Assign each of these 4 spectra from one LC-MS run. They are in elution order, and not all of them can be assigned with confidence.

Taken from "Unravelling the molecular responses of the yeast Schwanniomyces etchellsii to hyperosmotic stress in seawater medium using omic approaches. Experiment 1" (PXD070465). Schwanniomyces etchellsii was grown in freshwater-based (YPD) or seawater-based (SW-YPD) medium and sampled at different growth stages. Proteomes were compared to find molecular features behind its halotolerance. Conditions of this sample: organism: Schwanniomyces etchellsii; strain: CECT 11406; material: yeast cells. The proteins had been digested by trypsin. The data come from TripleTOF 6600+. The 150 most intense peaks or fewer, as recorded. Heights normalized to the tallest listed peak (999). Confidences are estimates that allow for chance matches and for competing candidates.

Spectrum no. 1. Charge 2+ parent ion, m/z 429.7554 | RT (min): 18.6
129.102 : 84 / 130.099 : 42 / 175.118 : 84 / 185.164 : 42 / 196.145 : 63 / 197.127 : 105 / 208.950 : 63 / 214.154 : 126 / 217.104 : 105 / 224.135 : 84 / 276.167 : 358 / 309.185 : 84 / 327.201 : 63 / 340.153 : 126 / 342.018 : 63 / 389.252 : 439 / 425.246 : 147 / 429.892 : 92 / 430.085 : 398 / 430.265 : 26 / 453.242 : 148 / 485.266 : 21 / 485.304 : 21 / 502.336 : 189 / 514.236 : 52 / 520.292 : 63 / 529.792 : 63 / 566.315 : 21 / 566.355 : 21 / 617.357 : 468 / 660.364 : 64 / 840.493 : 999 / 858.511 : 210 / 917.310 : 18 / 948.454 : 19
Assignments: 175.118 is y1 | 214.154 is a2 | 224.135 is b2-H2O | 276.167 is y2 | 309.185 is y5 2+ | 340.153 is b3-NH3 | 389.252 is y3 | 453.242 is b4-NH3 | 485.304 is y4-NH3 | 502.336 is y4 | 566.315 is b5-NH3 | 617.357 is y5
Likeliest peptide: QLDLLTR, 90%
Matched intensity: 43%
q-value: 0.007
Observed mass: 857.496 Da

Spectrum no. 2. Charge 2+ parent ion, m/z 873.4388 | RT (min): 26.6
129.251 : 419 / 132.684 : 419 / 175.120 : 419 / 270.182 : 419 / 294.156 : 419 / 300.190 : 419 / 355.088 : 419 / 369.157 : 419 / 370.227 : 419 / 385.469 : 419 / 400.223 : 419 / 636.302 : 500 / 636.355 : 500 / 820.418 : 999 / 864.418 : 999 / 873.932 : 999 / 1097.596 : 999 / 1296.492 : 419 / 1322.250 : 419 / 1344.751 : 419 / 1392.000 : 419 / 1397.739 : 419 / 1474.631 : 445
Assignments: no ion series assigned
Likeliest peptide: unknown
Observed mass: 1744.863 Da

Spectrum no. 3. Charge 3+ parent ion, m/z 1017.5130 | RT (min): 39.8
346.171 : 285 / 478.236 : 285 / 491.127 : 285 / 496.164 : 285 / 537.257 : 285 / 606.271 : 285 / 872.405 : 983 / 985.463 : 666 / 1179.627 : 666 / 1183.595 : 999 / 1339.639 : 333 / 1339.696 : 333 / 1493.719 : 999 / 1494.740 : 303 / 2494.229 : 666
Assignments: 346.171 is y3-NH3 | 537.257 is y5 | 606.271 is y6-H2O | 872.405 is y8 | 1339.696 is y25 2+ | 1493.719 is b15 | 2494.229 is y23
Likeliest peptide: SLGDAIEGIIGNHDTPLAQYIFTSSSTSR, 60%
Observed mass: 3049.517 Da

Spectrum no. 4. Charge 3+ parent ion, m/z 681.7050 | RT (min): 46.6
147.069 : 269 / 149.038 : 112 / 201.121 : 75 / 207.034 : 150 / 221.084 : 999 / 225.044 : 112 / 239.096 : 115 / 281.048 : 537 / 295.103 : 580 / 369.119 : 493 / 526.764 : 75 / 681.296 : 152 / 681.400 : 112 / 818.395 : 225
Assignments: no ion series assigned
Likeliest peptide: unknown
Observed mass: 2042.093 Da